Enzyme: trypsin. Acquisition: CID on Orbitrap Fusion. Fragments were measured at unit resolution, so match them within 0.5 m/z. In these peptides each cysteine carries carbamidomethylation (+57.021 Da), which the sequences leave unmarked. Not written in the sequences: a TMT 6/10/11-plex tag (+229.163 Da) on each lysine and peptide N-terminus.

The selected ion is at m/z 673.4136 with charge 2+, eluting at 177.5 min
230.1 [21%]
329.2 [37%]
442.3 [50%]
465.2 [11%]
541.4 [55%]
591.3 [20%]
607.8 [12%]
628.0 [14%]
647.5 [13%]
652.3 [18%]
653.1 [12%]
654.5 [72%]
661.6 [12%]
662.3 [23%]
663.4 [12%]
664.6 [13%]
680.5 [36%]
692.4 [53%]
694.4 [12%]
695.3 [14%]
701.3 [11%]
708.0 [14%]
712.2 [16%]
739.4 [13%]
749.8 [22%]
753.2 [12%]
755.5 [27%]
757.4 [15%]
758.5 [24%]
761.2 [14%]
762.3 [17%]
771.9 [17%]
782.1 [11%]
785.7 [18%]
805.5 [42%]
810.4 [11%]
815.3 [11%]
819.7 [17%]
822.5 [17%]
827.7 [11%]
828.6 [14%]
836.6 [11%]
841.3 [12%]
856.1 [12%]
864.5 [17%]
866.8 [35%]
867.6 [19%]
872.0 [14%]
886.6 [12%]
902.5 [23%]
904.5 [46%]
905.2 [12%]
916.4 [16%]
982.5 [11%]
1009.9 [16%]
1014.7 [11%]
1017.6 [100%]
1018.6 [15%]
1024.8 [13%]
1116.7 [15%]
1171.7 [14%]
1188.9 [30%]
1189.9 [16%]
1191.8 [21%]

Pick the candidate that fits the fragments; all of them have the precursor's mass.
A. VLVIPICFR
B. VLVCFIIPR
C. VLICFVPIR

VLVIPICFR, candidate A. Number of matched b and y ions: 11 for A, 8 for B and 5 for C.

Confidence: confident, 99%
Annotation: 329.2 -> b1 | 442.3 -> b2 | 465.2 -> y3-NH3 | 541.4 -> b3 | 654.5 -> b4 | 664.6 -> prec-H2O²⁺ | 692.4 -> y5 | 805.5 -> y6 | 836.6 -> a6 | 864.5 -> b6 | 904.5 -> y7 | 1017.6 -> y8 | 1018.6 -> y8 M+1 | 1024.8 -> b7 | 1171.7 -> b8